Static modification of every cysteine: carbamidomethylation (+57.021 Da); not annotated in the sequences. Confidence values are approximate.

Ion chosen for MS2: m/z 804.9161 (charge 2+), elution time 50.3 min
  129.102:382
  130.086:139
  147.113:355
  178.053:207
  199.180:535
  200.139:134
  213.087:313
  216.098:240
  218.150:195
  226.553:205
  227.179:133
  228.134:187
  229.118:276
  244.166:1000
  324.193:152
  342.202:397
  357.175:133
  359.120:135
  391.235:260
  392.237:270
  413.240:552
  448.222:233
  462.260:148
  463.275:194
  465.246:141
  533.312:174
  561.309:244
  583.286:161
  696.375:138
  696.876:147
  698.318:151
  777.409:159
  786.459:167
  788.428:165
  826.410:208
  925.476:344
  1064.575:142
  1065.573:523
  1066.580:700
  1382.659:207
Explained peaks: 147.11 = y1; 218.15 = y2; 583.29 = y4; 698.32 = y5; 826.41 = y6; 925.48 = y7; 1382.66 = y11; 227.18 = b2; 342.20 = b3; 129.10 = y1-H2O; 130.09 = y1-NH3; 200.14 = y2-H2O; 324.19 = b3-H2O; 199.18 = a2; 359.12 = internal DEN
Possible sequences:
1. ILDENVVKDYW[Oxidation]AK: 0.75
Precursor neutral mass: 1607.818 Da

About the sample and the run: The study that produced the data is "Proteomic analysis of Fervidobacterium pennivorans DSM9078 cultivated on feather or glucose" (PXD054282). Source organism: Fervidobacterium pennivorans DSM 9078. Conditions of this sample: strain: DSM 9078; genome: CP003260. Proteolysis: trypsin. The mass spectrometer used for acquisition was Orbitrap Exploris 480.